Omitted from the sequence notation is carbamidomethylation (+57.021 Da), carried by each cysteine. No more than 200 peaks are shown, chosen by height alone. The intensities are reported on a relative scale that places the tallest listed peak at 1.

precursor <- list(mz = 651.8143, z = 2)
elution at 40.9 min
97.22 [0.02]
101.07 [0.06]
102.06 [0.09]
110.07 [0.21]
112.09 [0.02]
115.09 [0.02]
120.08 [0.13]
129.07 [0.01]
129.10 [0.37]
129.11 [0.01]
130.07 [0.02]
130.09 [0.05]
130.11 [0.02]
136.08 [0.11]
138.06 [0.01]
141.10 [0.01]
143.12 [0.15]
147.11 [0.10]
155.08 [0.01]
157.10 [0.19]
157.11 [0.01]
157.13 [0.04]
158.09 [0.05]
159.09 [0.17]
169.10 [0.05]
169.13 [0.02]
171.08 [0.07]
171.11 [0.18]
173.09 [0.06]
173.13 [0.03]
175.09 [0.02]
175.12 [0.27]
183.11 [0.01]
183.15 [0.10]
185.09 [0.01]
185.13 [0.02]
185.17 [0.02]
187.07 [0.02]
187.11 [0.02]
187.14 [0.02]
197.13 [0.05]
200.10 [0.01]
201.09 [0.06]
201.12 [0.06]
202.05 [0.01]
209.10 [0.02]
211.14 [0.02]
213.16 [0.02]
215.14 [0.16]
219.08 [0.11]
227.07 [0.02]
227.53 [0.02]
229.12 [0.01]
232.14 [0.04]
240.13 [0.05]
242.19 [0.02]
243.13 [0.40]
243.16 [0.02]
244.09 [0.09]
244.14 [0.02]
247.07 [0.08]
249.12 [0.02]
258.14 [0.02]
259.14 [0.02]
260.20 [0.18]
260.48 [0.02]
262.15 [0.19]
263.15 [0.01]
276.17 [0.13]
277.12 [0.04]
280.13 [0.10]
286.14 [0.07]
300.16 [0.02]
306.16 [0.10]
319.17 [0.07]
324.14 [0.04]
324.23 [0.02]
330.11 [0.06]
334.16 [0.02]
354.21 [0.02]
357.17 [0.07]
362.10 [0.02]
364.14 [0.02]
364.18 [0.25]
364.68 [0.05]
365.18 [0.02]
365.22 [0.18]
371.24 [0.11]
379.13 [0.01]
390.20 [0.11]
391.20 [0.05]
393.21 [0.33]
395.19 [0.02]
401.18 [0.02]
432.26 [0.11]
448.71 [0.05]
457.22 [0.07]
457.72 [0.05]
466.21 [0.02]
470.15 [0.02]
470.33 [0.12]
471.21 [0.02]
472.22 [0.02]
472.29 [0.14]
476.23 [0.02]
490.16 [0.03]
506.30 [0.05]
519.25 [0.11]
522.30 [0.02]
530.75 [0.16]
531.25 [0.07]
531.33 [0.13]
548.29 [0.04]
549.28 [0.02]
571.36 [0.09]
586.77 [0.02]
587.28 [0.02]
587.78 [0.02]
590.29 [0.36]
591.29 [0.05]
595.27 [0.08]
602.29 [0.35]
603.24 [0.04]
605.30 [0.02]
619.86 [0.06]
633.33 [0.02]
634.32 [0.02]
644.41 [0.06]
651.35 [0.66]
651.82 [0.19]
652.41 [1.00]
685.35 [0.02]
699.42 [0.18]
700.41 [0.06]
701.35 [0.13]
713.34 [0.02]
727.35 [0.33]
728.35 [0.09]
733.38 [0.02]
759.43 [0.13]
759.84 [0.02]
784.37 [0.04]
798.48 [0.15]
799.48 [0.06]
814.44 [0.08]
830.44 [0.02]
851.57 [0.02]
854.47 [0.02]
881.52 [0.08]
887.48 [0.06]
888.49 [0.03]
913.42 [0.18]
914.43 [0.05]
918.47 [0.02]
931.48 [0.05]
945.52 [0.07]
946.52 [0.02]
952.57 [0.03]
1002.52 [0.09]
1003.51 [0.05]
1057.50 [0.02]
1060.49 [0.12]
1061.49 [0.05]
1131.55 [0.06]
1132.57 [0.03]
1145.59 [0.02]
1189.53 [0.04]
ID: IEFWHAQESR - firm, 99%
Monoisotopic mass: 1301.6153 Da | Precursor mass error: -0.9 ppm | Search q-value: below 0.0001 | Protein match: Pyridoxine/pyridoxamine 5'-phosphate oxidase (pdxH, Q1DCS1) | Precursor neutral mass: 1301.614 Da | Residues the ladder does not order: none
Matched peaks: 101.07 immonium Q; 102.06 immonium E; 110.07 immonium H; 112.09 immonium R-NH3; 120.08 immonium F; 129.11 immonium R; 157.11 y1-H2O; 158.09 y1-NH3; 159.09 immonium W; 175.12 y1; 215.14 a2; 243.13 b2; 244.14 b2 iso1; 262.15 y2; 263.15 y2 iso1; 357.17 b5 2+; 364.18 y6 2+; 364.68 y6 2+ iso1; 365.18 y6 2+ iso2; 390.20 b3; 391.20 y3; 448.71 y7-NH3 2+; 457.22 y7 2+; 457.72 y7 2+ iso1; 466.21 internal-HAQE; 519.25 y4; 530.75 y8 2+; 531.25 y8 2+ iso1; 590.29 y5; 591.29 y5 iso1; 595.27 y9 2+; 651.82 parent 2+; 685.35 a5; 713.34 b5; 727.35 y6; 728.35 y6 iso1; 784.37 b6; 913.42 y7; 914.43 y7 iso1; 1060.49 y8; 1061.49 y8 iso1; 1189.53 y9

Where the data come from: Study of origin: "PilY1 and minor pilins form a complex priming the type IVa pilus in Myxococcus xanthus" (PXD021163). Material from Myxococcus xanthus DK 1622 was analysed. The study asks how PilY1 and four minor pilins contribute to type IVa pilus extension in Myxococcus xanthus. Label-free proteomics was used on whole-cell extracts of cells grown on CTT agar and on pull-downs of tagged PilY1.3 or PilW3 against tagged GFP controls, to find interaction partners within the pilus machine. Sample conditions: strain: DK1622 derivative. Digestion was done with trypsin. Acquired on Q Exactive.